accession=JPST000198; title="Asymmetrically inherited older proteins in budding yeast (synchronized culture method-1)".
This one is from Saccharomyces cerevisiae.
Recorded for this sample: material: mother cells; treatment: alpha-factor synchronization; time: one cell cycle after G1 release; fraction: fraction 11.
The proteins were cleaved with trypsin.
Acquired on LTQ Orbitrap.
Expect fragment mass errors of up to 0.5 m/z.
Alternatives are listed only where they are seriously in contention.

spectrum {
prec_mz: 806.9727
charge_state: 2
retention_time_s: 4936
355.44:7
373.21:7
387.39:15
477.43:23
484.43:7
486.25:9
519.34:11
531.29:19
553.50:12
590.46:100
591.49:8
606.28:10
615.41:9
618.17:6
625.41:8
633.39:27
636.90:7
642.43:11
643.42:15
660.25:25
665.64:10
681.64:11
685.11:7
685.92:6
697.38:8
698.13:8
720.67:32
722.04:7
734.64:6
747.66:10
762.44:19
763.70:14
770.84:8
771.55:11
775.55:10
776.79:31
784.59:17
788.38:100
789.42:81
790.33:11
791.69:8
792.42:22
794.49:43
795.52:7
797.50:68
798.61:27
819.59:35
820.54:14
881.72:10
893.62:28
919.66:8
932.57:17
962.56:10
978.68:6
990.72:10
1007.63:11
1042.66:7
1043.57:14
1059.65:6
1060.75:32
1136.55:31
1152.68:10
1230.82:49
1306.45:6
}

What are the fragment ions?
- a4, 355.44
- y5, 477.43
- b6, 553.50
- y13(2+), 665.64
- y7, 720.67
- y15(2+), 763.70
- b8, 794.49
- b8 isotope, 795.52
- parent-18(2+), 797.50
- y8, 819.59
- y8 isotope, 820.54
- b9, 893.62
- y9, 932.57
- b10-17, 990.72
- b10, 1007.63
- y10-18, 1042.66
- y10, 1060.75
- y12, 1230.82

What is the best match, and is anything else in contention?
#1 SPVVGIQIVNEPLGGK[+6.0201] [very strong]

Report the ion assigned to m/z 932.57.
The m/z 932.57 peak is y9, meaning the last 9 residues (IVNEPLGGK), charge 1+.

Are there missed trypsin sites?
None present.

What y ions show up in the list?
y5, y7, y8, y9, y10, y12, y13 and y15.

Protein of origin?
Glucan 1,3-beta-glucosidase 2 (EXG2, P52911), residues 244 to 259.